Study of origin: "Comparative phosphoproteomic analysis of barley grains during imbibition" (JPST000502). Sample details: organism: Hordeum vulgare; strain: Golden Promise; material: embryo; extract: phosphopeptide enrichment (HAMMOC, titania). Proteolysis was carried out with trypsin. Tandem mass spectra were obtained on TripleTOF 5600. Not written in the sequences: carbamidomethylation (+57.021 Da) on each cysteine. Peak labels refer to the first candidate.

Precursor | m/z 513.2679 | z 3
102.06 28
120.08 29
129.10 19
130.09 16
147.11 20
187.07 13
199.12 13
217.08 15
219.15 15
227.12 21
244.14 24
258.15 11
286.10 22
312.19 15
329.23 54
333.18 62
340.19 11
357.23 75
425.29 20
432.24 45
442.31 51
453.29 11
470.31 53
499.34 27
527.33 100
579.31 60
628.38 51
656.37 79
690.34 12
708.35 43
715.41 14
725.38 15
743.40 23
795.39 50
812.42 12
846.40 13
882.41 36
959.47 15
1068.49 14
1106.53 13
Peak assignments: 147.11 [y1 +K] | 333.18 [y3 +GE] | 432.24 [y4 +V] | 579.31 [y5 +F] | 708.35 [y6 +E] | 795.39 [y7 +S] | 882.41 [y8 +S] | 1068.49 [y10 +GE] | 244.14 [b2 +RS] | 357.23 [b3 +L] | 470.31 [b4 +L] | 527.33 [b5 +G] | 656.37 [b6 +E] | 743.40 [b7 +S] | 959.47 [b9 +SE] | 1106.53 [b10 +F] | 129.10 [y1-H2O] | 130.09 [y1-NH3] | 258.15 [y2-H2O] | 690.34 [y6-H2O] | 227.12 [b2-NH3] | 340.19 [b3-NH3] | 453.29 [b4-NH3] | 725.38 [b7-H2O] | 812.42 [b8-H2O] | 329.23 [a3] | 442.31 [a4] | 715.41 [a7] | 187.07 [internal-GE] | 217.08 [internal-ES] | 102.06 [immonium E] | 120.08 [immonium F]
Ranking:
1) RSLLGESSEFVGEK (confidence 99%)
Modifications: none
Elemental formula: C66H108N18O24
Calculated mass: 1536.7784 Da
Mass error: +2.3 ppm
Cleavages seen: 11 of 13
Residues whose order the peaks leave open: R1-S2, G12-E13